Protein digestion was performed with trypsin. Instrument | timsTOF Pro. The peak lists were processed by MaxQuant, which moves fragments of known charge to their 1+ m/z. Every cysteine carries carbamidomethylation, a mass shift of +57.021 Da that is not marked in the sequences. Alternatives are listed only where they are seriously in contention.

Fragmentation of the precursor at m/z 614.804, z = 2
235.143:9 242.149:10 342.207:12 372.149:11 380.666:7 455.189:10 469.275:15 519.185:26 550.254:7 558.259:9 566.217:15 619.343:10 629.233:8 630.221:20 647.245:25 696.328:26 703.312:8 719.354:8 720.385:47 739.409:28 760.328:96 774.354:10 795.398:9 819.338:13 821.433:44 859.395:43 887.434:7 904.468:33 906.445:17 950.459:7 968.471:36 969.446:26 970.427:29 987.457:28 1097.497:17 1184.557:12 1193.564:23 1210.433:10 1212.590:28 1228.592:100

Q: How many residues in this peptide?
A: Peptide length = 10 residues.

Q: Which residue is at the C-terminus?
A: That is histidine (H).

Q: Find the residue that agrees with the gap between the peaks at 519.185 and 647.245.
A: For a gap of 128.060, the match is glutamine (Q), with residue mass 128.059.

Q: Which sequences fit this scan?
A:
* LQQVLQM[+15.9949]ESH (prob. 0.99)

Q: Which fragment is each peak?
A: 1228.592 (prec), 760.328 (y(6)), 859.395 (y(7)), 970.427 (y(8)-17), 987.457 (y(8)), 696.328 (y(6)-64), 519.185 (y(4)), 969.446 (y(8)-18), 647.245 (y(5)), 630.221 (y(5)-17), 1097.497 (y(9)-18), 469.275 (b(4)), 372.149 (y(3)), 455.189 (y(4)-64), 242.149 (b(2)), 558.259 (y(9)^2), 795.398 (y(7)-64), 629.233 (y(5)-18), 380.666 (y(6)^2)